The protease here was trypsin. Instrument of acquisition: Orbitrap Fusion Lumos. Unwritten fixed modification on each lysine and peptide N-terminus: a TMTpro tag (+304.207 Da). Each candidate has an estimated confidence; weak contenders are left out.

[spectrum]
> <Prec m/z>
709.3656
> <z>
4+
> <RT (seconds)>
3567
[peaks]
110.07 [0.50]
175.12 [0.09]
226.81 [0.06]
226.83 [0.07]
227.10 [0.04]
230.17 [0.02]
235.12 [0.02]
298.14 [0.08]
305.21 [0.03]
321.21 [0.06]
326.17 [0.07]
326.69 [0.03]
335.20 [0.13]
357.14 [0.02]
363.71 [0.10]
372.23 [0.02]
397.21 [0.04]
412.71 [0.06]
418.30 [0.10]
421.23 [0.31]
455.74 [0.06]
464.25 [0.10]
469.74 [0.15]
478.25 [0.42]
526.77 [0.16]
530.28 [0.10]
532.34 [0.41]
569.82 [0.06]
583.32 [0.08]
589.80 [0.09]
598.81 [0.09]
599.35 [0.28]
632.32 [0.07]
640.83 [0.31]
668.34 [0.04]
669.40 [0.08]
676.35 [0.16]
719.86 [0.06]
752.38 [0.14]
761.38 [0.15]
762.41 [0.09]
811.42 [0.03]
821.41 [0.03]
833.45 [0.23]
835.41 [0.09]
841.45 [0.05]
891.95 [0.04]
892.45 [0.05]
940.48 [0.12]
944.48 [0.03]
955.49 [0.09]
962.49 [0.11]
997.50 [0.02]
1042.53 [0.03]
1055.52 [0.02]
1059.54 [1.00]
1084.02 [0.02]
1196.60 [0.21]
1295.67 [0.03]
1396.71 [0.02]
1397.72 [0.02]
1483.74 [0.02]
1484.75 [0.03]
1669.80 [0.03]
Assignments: 110.07 (H immonium); 175.12 (y1); 227.10 (int PE); 235.12 (int HP); 298.14 (int PEA); 305.21 (intact tag); 326.17 (int PLD); 326.69 (b3-17^2); 335.20 (b3^2); 363.71 (b4^2); 397.21 (int PLDA); 412.71 (b5-17^2); 418.30 (b1); 421.23 (b5^2); 469.74 (b6-17^2); 478.25 (b6^2); 526.77 (b7^2); 530.28 (y9^2); 532.34 (b2); 583.32 (b8^2); 589.80 (y10-18^2); 598.81 (y10^2); 599.35 (y5); 632.32 (b9-17^2); 640.83 (b9^2); 669.40 (b3); 676.35 (b10^2); 719.86 (b11^2); 761.38 (b12-18^2); 762.41 (y6); 811.42 (b20^3); 833.45 (y7); 835.41 (y15^2); 841.45 (b5); 891.95 (y16^2); 892.45 (y16^2 isotope); 940.48 (y17^2); 944.48 (y8-18); 955.49 (b6); 962.49 (y8); 997.50 (y18^2); 1059.54 (y9); 1196.60 (y10); 1295.67 (y11); 1396.71 (y12); 1397.72 (y12 isotope); 1483.74 (y13); 1484.75 (y13 isotope); 1669.80 (y15)
Proposed sequence: INHGDNPLDASTVHPEAYPVVER [0.99]
Mods: only the fixed ones
Theoretical neutral mass: 2833.4320 Da
Error: +0.5 ppm
Share of listed intensity explained: 89%
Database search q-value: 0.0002
Residues whose order the peaks leave open: P19-V20, V21-E22